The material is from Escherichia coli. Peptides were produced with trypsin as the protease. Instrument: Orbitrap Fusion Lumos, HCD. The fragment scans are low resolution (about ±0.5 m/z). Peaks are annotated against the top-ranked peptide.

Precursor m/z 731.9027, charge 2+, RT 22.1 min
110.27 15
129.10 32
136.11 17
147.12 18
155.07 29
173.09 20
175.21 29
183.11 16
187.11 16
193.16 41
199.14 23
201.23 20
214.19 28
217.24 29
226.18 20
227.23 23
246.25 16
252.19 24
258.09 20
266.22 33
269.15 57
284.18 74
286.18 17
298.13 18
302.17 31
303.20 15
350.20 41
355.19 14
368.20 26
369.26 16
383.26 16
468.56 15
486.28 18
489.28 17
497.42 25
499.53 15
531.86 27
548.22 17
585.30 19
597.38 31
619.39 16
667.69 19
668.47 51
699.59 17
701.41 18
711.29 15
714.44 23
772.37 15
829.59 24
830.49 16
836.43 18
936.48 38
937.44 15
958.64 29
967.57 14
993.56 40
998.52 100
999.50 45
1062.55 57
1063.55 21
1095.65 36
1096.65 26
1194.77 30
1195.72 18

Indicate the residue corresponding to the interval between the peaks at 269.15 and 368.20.
Gap of 99.05 observed, consistent with residue mass 99.07 for valine (V).

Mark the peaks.
147.12 y1 | 829.59 y7 | 958.64 y8 | 1095.65 y9 | 1194.77 y10 | 269.15 b2 | 368.20 b3 | 129.10 y1-H2O | 286.18 y2-NH3 | 350.20 b3-H2O | 830.49 y7 M+1 | 1096.65 y9 M+1 | 1195.72 y10 M+1

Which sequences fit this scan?
1. HMVHELVSNLRK (prob. 99%)

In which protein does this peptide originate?
Triosephosphate isomerase (tpiA, P0A860), residues 17 to 28.

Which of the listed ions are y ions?
y1, y7, y8, y9 and y10.

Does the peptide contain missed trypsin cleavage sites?
Count: 1. Location: after R11.